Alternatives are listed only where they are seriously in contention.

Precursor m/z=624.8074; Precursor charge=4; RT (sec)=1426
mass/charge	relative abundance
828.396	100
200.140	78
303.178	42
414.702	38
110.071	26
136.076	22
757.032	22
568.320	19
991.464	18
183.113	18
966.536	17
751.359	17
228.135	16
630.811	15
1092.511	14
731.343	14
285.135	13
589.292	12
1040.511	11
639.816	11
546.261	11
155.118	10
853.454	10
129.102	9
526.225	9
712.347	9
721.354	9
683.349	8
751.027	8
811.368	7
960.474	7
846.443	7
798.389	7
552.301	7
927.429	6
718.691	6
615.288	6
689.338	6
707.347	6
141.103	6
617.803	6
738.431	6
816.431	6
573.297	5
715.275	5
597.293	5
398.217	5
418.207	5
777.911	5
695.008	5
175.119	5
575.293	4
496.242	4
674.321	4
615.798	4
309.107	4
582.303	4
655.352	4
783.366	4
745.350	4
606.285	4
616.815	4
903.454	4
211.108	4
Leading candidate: NLDAYNNHIVLHTYPGQQDQR
ID confidence: 99%
PTMs: none
Chemical formula: C108H162N34O35
Precursor error: +2.5 ppm
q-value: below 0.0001
Protein match: Carbohydrate binding family 6 (Celly_3114, F0RDX6)
Protein's organism: Cellulophaga lytica
Fragment annotation:
Imm-H	110.071
Imm-Y	136.076
y1	175.119
a2	200.140
b2-NH3	211.108
b2	228.135
y2	303.178
y7++	414.702
y3	418.207
y8++	496.242
internal PGQQD	526.225
y4	546.261
b15+++	589.292
y10-H2O++	606.285
y10++	615.288
y5	674.321
y17+++	695.008
y12-H2O++	712.347
y18+++	718.691
y12++	721.354
y6	731.343
y19+++	757.032
y13++	777.911
y7-NH3	811.368
y7	828.396
y14++	846.443
y15++	903.454
y16++	960.474
y8	991.464
y9	1092.511

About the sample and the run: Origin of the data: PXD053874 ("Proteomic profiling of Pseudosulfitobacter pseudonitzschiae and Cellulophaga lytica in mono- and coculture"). The study's record names Cellulophaga lytica and Pseudosulfitobacter pseudonitzschiae. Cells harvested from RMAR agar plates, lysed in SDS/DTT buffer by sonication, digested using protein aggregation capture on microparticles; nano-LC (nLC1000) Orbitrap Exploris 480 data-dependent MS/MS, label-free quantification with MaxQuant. Digestion protease: trypsin. Tandem mass spectra were obtained on Orbitrap Exploris 480 by means of HCD fragmentation.